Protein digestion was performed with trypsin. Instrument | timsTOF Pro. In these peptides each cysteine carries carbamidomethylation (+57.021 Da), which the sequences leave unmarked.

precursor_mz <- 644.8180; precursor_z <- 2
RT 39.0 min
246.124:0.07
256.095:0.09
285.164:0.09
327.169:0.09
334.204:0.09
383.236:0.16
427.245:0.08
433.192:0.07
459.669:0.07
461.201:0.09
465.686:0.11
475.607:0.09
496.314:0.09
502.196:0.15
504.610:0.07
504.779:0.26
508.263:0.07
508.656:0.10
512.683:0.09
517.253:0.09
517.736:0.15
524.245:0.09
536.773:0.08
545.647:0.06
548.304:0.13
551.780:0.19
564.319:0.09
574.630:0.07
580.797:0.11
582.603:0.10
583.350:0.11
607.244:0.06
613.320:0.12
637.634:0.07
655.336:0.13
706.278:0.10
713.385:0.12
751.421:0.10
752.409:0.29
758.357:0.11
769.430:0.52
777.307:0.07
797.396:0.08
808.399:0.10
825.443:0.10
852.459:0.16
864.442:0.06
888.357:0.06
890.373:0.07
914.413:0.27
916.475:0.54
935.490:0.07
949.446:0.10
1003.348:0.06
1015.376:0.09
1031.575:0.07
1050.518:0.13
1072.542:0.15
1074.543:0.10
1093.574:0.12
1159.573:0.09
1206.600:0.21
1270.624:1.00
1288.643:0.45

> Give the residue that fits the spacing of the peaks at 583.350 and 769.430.
Delta = 186.080; match: tryptophan (W) (residue mass 186.079).

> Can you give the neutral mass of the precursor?
Applying (m/z − 1.00728) × 2 yields 1287.621 Da.

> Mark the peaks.
916.475: y7+
769.430: y6+
752.409: y6-NH3+
504.779: y9-CH4SO++
383.236: y3+
852.459: y7-CH4SO+
1072.542: y9+
502.196: b5-H2O+
583.350: y5+
706.278: b6+
751.421: y6-H2O+
1159.573: y10+
496.314: y4+
256.095: b3-H2O+
536.773: y9++
508.263: y8++

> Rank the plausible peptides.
{"ESGVM(ox)WSLHVK": "near certain, 99%"}

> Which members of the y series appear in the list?
y3, y4, y5, y6, y7, y8, y9 and y10.

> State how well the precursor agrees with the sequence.
A theoretical m/z of 644.8214 puts the error at -5.2 ppm.

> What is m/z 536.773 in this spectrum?
The peak at m/z 536.773 is y9++: the last 9 residues (GVMWSLHVK), charge 2+.